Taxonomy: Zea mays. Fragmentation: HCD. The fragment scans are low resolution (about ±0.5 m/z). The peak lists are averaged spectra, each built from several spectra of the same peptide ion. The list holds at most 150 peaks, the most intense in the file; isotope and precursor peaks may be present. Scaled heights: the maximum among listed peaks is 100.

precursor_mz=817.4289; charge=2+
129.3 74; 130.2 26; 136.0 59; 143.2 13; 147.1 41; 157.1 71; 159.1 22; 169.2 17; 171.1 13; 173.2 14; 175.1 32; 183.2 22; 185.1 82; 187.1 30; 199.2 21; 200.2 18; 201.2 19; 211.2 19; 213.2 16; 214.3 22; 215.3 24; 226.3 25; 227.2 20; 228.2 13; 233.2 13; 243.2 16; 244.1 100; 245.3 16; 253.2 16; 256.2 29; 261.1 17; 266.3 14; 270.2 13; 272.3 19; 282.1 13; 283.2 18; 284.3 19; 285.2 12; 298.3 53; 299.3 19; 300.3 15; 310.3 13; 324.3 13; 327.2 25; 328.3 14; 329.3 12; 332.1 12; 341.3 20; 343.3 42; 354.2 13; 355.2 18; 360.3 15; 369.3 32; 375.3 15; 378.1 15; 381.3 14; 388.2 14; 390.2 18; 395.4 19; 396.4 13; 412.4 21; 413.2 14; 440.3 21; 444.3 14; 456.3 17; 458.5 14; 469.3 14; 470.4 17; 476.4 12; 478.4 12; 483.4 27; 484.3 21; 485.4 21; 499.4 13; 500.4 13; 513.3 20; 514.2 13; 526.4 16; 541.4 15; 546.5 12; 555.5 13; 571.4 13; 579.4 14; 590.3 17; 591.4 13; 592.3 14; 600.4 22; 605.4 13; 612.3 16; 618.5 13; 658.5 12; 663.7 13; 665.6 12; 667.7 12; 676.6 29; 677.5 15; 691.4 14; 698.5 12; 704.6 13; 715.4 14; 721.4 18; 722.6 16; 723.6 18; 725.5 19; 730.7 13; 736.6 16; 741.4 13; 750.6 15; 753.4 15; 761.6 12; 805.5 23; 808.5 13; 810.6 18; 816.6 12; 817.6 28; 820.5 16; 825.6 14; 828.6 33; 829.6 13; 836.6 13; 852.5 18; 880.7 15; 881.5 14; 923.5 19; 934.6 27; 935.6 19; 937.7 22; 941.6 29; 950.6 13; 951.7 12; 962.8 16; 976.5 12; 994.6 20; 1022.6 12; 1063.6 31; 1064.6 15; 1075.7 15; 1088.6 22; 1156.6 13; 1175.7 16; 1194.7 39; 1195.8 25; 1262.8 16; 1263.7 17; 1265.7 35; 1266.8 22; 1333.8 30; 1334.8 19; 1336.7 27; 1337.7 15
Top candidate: ALLAAMEEEYGIVPK 99%
PTMs: none
Formula: C74H120N16O23S
Calculated monoisotopic mass: 1632.8433 Da
Intensity explained: 31%
Bond coverage: 13 of 14
Interpreted peaks: 136.0 = Y immonium; 147.1 = y1; 157.1 = a2; 185.1 = b2; 244.1 = y2; 270.2 = a3; 298.3 = b3; 341.3 = a4; 343.3 = y3; 369.3 = b4; 412.4 = a5; 440.3 = b5; 456.3 = y4; 513.3 = y5; 571.4 = b6; 676.6 = y6; 677.5 = y6 isotope; 805.5 = y7; 808.5 = precursor-H2O 2+; 934.6 = y8; 935.6 = y8 isotope; 1063.6 = y9; 1064.6 = y9 isotope; 1194.7 = y10; 1195.8 = y10 isotope; 1265.7 = y11; 1266.8 = y11 isotope; 1336.7 = y12; 1337.7 = y12 isotope